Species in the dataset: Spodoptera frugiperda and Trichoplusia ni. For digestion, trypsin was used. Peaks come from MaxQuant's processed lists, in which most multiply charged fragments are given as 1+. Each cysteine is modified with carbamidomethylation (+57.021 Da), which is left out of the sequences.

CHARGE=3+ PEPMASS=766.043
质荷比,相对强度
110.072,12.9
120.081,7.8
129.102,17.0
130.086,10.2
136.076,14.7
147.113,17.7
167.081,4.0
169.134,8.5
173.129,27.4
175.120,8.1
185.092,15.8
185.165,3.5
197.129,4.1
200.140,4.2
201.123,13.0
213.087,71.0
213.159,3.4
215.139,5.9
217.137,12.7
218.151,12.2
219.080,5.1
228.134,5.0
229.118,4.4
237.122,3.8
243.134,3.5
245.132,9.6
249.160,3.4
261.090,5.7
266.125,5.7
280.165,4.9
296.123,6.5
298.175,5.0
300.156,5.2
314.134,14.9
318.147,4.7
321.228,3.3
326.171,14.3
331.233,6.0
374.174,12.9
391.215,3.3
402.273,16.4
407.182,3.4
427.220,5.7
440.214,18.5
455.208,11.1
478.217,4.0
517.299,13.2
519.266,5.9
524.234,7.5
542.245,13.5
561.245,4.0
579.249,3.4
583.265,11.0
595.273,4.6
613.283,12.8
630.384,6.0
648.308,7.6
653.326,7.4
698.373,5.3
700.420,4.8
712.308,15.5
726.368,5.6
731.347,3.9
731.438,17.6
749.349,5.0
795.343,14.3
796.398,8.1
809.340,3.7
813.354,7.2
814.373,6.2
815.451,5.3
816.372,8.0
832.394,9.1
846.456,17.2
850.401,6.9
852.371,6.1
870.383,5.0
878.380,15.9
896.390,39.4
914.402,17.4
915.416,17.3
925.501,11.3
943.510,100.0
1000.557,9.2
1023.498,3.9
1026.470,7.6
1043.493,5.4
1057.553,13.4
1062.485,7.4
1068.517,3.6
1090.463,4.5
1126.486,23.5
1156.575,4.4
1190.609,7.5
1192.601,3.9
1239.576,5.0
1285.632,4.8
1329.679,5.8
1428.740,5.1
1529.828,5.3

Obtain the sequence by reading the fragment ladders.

Given a precursor m/z of 766.043 and a charge of 3+, the neutral mass equals 2295.107 Da.

y series, C-terminal residue first, counted from water plus a proton (19.018):
y1 147.113: +128.095 = K
y2 218.151: +71.038 = A
y3 331.233: +113.082 = L/I
y4 402.273: +71.040 = A
y5 517.299: +115.026 = D
y6 630.384: +113.085 = L/I
y7 731.438: +101.054 = T
y8 846.456: +115.018 = D
y9 943.510: +97.054 = P
y10 1057.553: +114.043 = N
Remaining mass between the last y ion and MH+: 1238.56 = an unread stretch

Here is the b series, read from the N-terminus and starting from a proton (1.007):
b2 219.080: +218.073 = a mass that would fit A + M(+15.99), or M + S
b3 318.147: +99.067 = V
b4 455.208: +137.061 = H
b5 583.265: +128.057 = Q
b6 712.308: +129.043 = E
b7 813.354: +101.046 = T
b8 914.402: +101.048 = T
b10 1126.486: +212.084 = a mass that would fit D + P
b11 1239.576: +113.090 = L/I

Partial sequence: [218.073 Da]VHQETT[212.084 Da]LNPDTLDALAK. I and L are not distinguished.

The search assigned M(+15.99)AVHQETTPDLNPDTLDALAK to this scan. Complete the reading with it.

218.073: M(+15.99)A, 218.073 by calculation
212.084: PD, 212.080 by calculation
Calculated mass 2295.105 Da; observed 2295.107 Da.

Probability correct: 99%
Interpreted peaks:
  110.07 Imm-H
  129.10 y_1-H2O
  130.09 y_1-NH3
  147.11 y_1
  185.09 int. PD-CO
  197.13 int. TL-H2O
  200.14 y_2-H2O
  201.12 y_2-NH3
  213.09 int. PD
  215.14 int. TL
  218.15 y_2
  219.08 b_2
  228.13 int. LN
  229.12 int. DL
  266.13 int. HQ
  296.12 int. TPD-H2O
  300.16 int. TTP
  314.13 int. TPD
  318.15 b_3
  326.17 int. PDL
  331.23 y_3
  402.27 y_4
  407.18 b_7^2
  427.22 int. TPDL
  440.21 int. PDLN
  455.21 b_4
  517.30 y_5
  519.27 b_5-CH4SO
  542.25 int. PDTLD
  583.27 b_5
  613.28 int. PDTLDA
  630.38 y_6
  648.31 b_6-CH4SO
  712.31 b_6
  731.44 y_7
  795.34 b_7-H2O
  813.35 b_7
  846.46 y_8
  850.40 b_8-CH4SO
  896.39 b_8-H2O
  914.40 b_8
  925.50 y_9-H2O
  943.51 y_9
  1057.55 y_10
  1062.49 b_10-CH4SO
  1126.49 b_10
  1239.58 b_11